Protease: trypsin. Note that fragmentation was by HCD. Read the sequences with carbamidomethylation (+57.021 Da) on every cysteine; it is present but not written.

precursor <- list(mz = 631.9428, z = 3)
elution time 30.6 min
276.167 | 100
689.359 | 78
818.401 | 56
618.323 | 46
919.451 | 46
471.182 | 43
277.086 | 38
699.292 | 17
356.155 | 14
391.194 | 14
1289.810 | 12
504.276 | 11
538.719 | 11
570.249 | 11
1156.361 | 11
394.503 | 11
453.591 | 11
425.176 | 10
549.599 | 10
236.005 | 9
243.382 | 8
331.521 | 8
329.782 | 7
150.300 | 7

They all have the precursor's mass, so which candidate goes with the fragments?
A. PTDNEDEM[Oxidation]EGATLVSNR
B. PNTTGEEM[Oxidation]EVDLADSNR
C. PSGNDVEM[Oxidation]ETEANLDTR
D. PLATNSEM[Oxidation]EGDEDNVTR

It is C, PSGNDVEM[Oxidation]ETEANLDTR.

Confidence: 0.99
Identified fragments: 276.17 y(2)+ +TR | 391.19 y(3)+ +D | 504.28 y(4)+ +L | 618.32 y(5)+ +N | 689.36 y(6)+ +A | 818.40 y(7)+ +E | 919.45 y(8)+ +T | 356.16 b(4)+ | 471.18 b(5)+ +D | 570.25 b(6)+ +V | 699.29 b(7)+ +E | 277.09 int. EM[Oxidation]